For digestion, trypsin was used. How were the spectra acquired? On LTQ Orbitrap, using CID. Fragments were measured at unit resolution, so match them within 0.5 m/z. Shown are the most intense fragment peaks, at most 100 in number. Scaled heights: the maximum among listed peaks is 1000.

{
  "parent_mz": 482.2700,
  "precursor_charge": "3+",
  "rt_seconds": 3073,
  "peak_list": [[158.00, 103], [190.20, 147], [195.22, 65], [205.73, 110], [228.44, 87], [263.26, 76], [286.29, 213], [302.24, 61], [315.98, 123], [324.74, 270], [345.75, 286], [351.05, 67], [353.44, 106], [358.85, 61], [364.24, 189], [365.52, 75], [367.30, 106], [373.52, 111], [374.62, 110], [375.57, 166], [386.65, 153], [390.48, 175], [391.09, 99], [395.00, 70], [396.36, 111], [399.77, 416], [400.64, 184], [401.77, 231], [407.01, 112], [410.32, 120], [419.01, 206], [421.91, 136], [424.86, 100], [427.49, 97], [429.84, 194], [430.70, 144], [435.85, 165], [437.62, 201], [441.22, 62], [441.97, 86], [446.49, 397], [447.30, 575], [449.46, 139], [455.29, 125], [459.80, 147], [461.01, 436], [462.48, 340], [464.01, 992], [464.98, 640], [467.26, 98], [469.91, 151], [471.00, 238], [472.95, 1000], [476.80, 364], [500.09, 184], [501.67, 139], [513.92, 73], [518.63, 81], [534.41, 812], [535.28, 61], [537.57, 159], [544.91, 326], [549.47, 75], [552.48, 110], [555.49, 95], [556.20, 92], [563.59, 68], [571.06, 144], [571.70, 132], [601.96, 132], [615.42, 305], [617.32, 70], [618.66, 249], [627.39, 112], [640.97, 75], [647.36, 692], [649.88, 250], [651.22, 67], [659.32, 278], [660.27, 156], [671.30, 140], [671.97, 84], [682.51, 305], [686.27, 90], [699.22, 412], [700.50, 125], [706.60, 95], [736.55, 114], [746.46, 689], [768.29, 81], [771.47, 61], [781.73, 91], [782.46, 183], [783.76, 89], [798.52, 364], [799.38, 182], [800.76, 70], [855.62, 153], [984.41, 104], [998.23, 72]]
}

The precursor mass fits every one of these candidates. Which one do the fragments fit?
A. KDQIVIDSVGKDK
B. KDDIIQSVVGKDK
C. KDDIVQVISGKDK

Option C. Tally of matched b and y ions: 10 for A, 11 for B and 18 for C.

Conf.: confident
What each peak is: 534.41 = y5; 647.36 = y6; 746.46 = y7; 447.30 = y4; 399.77 = b7²⁺; 798.52 = b7; 649.88 = b12²⁺ or y12-H2O²⁺; 500.09 = b9²⁺; 799.38 = b7+i; 455.29 = b4-NH3; 640.97 = b12-H2O²⁺; 535.28 = y5+i